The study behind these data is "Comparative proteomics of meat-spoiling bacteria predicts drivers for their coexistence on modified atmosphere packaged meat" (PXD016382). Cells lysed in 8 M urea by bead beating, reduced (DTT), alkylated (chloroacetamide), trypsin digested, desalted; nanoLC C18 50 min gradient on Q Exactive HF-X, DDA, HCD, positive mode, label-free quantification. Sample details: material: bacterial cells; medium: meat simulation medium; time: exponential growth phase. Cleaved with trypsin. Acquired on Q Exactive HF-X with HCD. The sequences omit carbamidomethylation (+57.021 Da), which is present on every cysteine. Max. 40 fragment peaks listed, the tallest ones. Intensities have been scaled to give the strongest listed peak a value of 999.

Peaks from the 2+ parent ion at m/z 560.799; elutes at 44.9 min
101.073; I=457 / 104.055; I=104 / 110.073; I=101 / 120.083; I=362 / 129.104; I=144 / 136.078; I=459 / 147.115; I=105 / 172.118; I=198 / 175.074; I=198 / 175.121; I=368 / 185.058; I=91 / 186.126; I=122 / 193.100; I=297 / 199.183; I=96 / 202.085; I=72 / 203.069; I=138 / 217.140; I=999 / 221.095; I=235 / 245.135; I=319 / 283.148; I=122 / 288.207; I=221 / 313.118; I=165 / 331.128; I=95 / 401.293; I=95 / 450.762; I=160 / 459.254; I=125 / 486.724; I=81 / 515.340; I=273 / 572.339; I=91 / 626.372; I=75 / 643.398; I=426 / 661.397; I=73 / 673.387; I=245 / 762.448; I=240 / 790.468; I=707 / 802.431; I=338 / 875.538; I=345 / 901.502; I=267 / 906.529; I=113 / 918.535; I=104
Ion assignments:
ion	m/z
y1 +R	175.121
y2 +I	288.207
y3 +I	401.293
y4 +N	515.340
y5 +Q	643.398
y6 +F	790.468
y7 +Q	918.535
b2 +DS	203.069
b3 +Q	331.128
y5-17	626.372
y7-17	901.502
b2-18	185.058
b3-18	313.118
a2	175.074
imm(Q)	101.073
imm(F)	120.083
Candidates, best first:
1) DSQFQNIIR 99%
Explained intensity: 44%
Bond coverage: 7 of 8
Protein: Cd(2+)-exporting ATPase (RAK27_01895, A0AAW9K528)
Position in protein: 200-208
Neutral mass: 1119.583 Da